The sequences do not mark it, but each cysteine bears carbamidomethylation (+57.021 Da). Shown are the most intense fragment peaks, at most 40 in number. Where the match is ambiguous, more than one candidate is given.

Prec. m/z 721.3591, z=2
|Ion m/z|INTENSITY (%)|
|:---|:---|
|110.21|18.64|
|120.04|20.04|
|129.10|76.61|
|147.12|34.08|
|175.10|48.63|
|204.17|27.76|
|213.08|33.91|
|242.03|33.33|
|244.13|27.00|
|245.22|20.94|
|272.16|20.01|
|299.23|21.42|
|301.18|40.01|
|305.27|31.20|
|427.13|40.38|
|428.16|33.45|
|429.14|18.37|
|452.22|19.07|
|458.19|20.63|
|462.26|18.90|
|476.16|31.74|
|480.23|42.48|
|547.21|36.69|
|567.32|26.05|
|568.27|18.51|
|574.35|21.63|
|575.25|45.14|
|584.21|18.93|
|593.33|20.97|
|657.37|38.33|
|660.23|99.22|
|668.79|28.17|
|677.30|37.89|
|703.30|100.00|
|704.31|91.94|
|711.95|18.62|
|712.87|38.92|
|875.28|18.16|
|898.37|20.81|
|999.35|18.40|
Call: KLSNNSSCVFTGK
Probability: 99%
Mods: only the fixed ones; Elemental formula: C60H100N18O21S; Theoretical neutral mass: 1440.7031 Da; Matched intensity: 25%; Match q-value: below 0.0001; Observed mass: 1440.704 Da; Residues the ladder does not order: S3-N4, N5-V9
Explained peaks:
120.04,imm. F
129.10,y1-H2O
147.12,y1
204.17,y2
242.03,b2
301.18,a3
305.27,y3
452.22,y4
657.37,y12^2
999.35,y9

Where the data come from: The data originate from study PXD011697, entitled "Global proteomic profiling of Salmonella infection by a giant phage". The sample analysed here came from Salmonella phage SPN3US. Sample conditions: material: cells; medium: M9CA medium with glucose. The proteins had been digested by trypsin. The measurements were made on Orbitrap Fusion Lumos. Fragment masses are of low resolution, good to about 0.5 m/z.